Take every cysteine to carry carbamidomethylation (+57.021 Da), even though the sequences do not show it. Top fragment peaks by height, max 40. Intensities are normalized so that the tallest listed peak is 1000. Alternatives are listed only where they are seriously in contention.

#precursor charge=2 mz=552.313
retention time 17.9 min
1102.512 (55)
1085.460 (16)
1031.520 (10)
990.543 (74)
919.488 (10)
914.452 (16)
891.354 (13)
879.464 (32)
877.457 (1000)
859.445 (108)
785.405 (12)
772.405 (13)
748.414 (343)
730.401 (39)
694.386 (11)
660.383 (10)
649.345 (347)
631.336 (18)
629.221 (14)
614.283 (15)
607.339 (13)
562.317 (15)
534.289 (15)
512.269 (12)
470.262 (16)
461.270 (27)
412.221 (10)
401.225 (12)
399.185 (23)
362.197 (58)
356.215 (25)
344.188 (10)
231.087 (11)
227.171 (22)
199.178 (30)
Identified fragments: 362.197 y3, 461.270 y4, 562.317 y5, 649.345 y6, 748.414 y7, 877.457 y8, 990.543 y9, 227.171 b2, 356.215 b3, 344.188 y3-18, 631.336 y6-18, 730.401 y7-18, 859.445 y8-18, 199.178 a2
Sequences that fit:
1. LIEVSTVNTK (prob. 0.99)
Modifications: none
Elemental formula: C48H86N12O17
Theoretical neutral mass: 1102.6234 Da
Bond coverage: 7 of 9
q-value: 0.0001
Protein's organism: Periconia digitata
Measured neutral mass: 1102.611 Da
Residues whose order the peaks leave open: N8-K10

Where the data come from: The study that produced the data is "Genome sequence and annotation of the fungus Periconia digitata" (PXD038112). The sample material stems from Periconia digitata. Sample conditions: strain: Y3 (CNCM I-4278); material: mycelium. For digestion, trypsin was used. Run on timsTOF Pro.